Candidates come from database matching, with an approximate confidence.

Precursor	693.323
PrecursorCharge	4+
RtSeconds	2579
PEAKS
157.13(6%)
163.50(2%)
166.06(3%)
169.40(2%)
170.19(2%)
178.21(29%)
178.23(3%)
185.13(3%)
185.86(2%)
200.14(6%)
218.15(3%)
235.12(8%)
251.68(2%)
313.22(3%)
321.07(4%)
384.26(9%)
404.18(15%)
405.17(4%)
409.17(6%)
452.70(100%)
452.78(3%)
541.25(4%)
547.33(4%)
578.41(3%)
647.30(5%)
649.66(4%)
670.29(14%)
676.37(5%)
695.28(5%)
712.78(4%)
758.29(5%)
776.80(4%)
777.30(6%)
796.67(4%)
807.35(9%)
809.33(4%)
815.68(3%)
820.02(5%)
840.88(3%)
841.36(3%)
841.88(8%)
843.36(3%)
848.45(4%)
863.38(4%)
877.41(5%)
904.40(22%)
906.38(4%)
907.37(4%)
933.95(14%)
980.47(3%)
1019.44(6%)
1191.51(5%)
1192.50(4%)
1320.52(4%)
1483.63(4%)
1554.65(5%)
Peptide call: LAKAYEATLEKC(cam)C(cam)AAADPHEC(cam)YAK
Match probability: 0.99
Mods: carbamidomethylation on C12, carbamidomethylation on C13 and carbamidomethylation on C21; Formula: C118H184N32O39S3; Theoretical neutral mass: 2769.2561 Da; Explained intensity: 61%; Order not fixed by the main ion series: L1-A2, A7-T8, L9-K11, C12-A16, C21-Y22, A23-K24
Ion assignments:
- y7(2+), 452.70
- y7, 904.40
- y6(2+), 404.18
- y5, 670.29
- b17(2+), 933.95
- y6, 807.35
- b4, 384.26
- y13(2+) isotope, 777.30
- y2-18, 200.14
- y8, 1019.44
- a2, 157.13
- b6, 676.37
- PHEC(cam)YA internal, 758.29
- y21(3+), 820.02
- b8, 848.45
- C(cam)C(cam) internal, 321.07
- b5, 547.33
- y13(2+), 776.80
- y4, 541.25
- b2, 185.13
- b3, 313.22
- y2, 218.15

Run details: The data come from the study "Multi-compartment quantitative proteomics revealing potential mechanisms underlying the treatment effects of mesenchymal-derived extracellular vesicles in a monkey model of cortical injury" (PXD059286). This sample is of Macaca mulatta origin. enzyme=trypsin. How were the spectra acquired? On Orbitrap Fusion Lumos, using HCD.